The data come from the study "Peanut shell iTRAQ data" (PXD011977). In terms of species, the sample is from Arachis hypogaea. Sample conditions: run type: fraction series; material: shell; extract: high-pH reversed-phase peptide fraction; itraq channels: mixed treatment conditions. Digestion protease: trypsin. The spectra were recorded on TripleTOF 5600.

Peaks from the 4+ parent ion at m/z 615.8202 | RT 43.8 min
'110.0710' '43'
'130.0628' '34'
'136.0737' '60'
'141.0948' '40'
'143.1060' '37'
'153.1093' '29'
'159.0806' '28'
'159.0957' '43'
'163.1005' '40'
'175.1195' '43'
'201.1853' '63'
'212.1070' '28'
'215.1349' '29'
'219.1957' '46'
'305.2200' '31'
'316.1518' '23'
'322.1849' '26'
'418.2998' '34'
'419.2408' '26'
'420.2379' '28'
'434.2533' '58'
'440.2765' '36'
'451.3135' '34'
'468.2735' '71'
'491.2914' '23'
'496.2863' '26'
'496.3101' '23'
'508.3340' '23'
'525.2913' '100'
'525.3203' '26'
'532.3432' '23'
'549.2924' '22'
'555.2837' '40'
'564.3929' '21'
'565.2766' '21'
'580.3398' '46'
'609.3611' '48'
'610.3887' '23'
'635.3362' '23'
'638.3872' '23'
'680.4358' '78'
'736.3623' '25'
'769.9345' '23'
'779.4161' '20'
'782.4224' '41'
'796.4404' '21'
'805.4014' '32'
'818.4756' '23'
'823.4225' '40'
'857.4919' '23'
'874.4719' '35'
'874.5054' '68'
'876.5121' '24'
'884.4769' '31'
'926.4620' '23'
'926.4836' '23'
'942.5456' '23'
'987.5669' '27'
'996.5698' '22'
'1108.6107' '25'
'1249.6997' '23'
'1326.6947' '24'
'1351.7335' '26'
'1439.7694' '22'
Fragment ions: y1 at 175.1195, y5 at 555.2837, y7 at 782.4224, y9 at 996.5698, b3 at 635.3362, b4 at 736.3623, b5 at 823.4225, y10-NH3 at 1108.6107, b5-H2O at 805.4014, H immonium at 110.0710
Proposed sequence: [iTRAQ8plex]-SNETSIWIVELTQVHAATR isolated at M+1 (moderate); else [iTRAQ8plex]-LDIC[Carbamidomethyl]SSSQK[iTRAQ8plex]HNNRHR (very weak)
Observed mass: 2459.252 Da (M+1 peak)